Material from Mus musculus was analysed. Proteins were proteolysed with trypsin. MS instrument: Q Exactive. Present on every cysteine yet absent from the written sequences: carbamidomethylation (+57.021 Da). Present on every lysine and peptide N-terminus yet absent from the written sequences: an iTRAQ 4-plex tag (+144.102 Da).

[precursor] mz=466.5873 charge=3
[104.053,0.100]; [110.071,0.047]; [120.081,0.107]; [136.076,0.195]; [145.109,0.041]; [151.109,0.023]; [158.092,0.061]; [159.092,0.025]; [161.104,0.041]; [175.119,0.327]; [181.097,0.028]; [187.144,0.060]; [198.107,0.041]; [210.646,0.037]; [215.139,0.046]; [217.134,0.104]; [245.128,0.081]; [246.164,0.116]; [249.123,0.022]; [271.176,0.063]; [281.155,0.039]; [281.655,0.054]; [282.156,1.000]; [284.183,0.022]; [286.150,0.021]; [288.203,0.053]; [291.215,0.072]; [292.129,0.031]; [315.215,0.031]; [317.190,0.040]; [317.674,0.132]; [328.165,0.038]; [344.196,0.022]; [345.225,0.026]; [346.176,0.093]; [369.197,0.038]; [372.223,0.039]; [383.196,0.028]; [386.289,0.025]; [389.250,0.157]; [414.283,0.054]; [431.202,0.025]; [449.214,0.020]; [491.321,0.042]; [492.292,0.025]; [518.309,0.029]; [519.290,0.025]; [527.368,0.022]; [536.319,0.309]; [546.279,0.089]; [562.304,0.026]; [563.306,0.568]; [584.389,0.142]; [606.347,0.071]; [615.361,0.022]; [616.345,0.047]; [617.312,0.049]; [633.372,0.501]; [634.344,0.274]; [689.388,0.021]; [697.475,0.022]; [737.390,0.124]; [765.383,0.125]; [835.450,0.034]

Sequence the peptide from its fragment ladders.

The precursor's neutral mass is 1396.740 Da, given m/z 466.5873 and charge 3+.

In the y series, reading runs from the C-terminus and begins at water plus a proton (19.018):
y1 175.119: +156.101 = R
y2 288.203: +113.084 = L/I
y3 389.250: +101.047 = T
y4 536.319: +147.069 = F
y5 633.372: +97.053 = P
y7 835.450: +202.078 = a gap, perhaps A + M, or D + S, or T + T
From the last y ion up to MH+: 562.30 = an unread stretch

b series, read from the N-terminus, beginning at a proton (1.007):
b? 563.306: +562.299 = an unread stretch
b? 634.344: +71.038 = A
b? 765.383: +131.039 = M

Together the steps give [gap 562.299]AMPFTLR, with each open stretch written as its mass. L = Leu or Ile.

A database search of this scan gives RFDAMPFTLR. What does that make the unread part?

[iTRAQ4plex]-RFD weighs 562.299, for the gap of 562.299.
Whole peptide: calculated 1396.741 Da, measured 1396.740.

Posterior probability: 0.99
Marked peaks: 175.119 y1; 288.203 y2; 389.250 y3; 536.319 y4; 633.372 y5; 317.190 y5++; 835.450 y7; 151.109 b1++; 563.306 b3; 282.156 b3++; 634.344 b4; 317.674 b4++; 765.383 b5; 383.196 b5++; 158.092 y1-NH3; 271.176 y2-NH3; 372.223 y3-NH3; 518.309 y4-H2O; 519.290 y4-NH3; 615.361 y5-H2O; 616.345 y5-NH3; 546.279 b3-NH3; 617.312 b4-NH3; 606.347 a4; 737.390 a5; 187.144 int TL-CO; 215.139 int TL; 217.134 int PF-CO; 245.128 int PF; 249.123 int FT; 328.165 int PFT-H2O; 346.176 int PFT; 104.053 imm(M); 120.081 imm(F); 145.109 tag ion